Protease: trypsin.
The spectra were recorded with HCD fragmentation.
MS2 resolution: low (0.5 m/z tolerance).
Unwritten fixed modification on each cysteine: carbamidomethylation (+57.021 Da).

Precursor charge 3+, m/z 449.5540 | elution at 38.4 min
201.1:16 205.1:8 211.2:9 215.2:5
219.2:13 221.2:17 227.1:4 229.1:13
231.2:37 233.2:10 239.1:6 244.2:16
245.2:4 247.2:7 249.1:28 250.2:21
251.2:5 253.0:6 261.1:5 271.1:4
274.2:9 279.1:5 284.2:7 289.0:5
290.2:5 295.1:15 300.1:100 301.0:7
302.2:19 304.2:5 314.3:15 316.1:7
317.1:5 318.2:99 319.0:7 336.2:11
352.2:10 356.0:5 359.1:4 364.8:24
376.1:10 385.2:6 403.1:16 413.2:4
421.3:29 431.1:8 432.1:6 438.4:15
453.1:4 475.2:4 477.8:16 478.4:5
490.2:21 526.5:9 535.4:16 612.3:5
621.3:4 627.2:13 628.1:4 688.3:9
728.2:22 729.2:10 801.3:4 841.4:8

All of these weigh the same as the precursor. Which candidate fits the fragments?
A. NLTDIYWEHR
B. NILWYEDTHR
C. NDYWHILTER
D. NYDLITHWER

Option D, NYDLITHWER. Match counts for b and y ions: 3 for A, 1 for B, 4 for C and 11 for D.

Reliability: firm, 99%
Assigned peaks: y2 (304.2); y4++ (314.3); y5++ (364.8); y6++ (421.3); y7++ (477.8); y3 (490.2); y8++ (535.4); y4 (627.2); y4 13C (628.1); y5 (728.2); y5 13C (729.2); y6 (841.4)